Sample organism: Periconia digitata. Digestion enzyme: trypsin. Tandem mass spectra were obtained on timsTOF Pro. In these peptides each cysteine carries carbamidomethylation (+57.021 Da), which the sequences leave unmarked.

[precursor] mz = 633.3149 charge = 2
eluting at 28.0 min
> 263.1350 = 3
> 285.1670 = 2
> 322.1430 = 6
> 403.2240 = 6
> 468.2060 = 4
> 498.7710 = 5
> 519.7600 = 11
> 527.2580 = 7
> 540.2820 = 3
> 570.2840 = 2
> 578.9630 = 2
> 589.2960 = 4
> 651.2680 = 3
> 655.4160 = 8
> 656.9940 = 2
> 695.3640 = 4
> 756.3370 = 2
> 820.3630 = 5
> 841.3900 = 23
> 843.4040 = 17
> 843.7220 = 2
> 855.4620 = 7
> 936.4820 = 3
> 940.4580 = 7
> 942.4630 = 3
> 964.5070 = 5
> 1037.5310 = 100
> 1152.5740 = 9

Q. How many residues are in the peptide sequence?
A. A total of 10 residues.

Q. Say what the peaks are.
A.
y3 403.2240
y4 540.2820
y6 841.3900
y7 940.4580
y8 1037.5310

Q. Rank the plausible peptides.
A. LDPVWDHLDR [confident]